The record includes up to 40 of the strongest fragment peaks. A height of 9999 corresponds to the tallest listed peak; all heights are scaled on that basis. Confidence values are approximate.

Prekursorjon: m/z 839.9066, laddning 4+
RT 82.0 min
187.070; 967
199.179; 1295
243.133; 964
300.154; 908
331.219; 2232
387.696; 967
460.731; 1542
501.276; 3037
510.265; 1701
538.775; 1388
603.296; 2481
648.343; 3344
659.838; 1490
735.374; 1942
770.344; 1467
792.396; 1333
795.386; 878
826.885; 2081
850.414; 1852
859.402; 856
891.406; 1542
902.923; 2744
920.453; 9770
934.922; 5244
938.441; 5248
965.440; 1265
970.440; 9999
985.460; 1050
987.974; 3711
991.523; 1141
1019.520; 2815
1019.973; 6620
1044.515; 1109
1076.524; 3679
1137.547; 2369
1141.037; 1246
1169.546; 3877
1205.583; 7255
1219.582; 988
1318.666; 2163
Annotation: internal GE 187.070 | internal EL 243.133 | internal GEL 300.154 | y2 331.219 | b8-H2O 2+ 387.696 | b9 2+ 460.731 | b5 501.276 | b10 2+ 510.265 | b11 2+ 538.775 | b12 2+ 603.296 | b6 648.343 | b13 2+ 659.838 | b7 735.374 | y13 2+ 770.344 | b8 792.396 | y14 2+ 826.885 | y7 850.414 | y15-CH4SO 2+ 859.402 | y15 2+ 891.406 | y16-CH4SO 2+ 902.923 | b9 920.453 | y16 2+ 934.922 | y17-CH4SO 2+ 938.441 | y8 965.440 | y17 2+ 970.440 | y18-CH4SO 2+ 987.974 | a10 991.523 | b10 1019.520 | y18 2+ 1019.973 | y19-CH4SO 2+ 1044.515 | y19 2+ 1076.524 | y21-CH4SO 2+ 1137.547 | y20 2+ 1141.037 | y21 2+ 1169.546 | b12 1205.583 | b13 1318.666
Candidate: RGTSVFSGQVGELVASELC[+57.0215]TVVDDGTM[+15.9949]VDRR (confidence 0.99)
PTMs: carbamidomethylation on C19 and oxidation on M27
Calculated mass: 3355.6137 Da
Explained intensity: 96%
Bonds covered: 17 of 30
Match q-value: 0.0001
Order taken from the database: R1-V5, C19-D23, G25-D29

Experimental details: Digestion protease: trypsin. The spectra come from Orbitrap Fusion Lumos, and fragmentation was by HCD.